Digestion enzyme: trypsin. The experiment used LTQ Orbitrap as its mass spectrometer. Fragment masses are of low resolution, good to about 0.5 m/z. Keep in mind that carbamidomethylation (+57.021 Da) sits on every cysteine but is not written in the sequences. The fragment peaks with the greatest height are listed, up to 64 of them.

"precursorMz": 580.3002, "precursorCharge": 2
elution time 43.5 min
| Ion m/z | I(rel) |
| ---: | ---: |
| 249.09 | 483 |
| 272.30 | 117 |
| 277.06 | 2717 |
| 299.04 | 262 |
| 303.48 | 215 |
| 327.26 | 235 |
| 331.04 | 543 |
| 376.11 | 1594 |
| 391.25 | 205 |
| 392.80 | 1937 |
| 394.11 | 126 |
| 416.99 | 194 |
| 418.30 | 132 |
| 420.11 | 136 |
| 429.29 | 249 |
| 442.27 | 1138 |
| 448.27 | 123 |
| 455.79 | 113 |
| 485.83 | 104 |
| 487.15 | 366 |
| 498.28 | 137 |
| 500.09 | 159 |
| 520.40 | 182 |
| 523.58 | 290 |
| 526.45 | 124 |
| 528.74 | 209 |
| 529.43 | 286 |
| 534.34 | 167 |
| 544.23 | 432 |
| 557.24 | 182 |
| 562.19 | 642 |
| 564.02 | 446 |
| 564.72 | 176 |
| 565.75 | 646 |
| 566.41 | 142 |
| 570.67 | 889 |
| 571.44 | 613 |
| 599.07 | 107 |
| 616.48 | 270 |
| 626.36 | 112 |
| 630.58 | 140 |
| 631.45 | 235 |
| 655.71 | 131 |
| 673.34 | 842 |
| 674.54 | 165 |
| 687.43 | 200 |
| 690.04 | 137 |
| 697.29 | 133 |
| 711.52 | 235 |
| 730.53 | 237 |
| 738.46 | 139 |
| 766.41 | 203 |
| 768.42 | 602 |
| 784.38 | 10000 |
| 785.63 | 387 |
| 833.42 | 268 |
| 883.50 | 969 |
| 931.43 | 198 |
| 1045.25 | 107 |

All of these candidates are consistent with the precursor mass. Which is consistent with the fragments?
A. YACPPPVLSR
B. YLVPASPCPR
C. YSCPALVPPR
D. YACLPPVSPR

Candidate B: YLVPASPCPR. b and y ion matches: 3 for A, 13 for B, 2 for C and 2 for D.

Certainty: 99%
Peak annotations: 249.09 a(2), 277.06 b(2), 376.11 b(3), 392.80 y(7)++, 442.27 y(8)++, 529.43 y(4), 544.23 b(5), 616.48 y(5), 631.45 b(6), 687.43 y(6), 766.41 y(7)-H2O, 784.38 y(7), 883.50 y(8)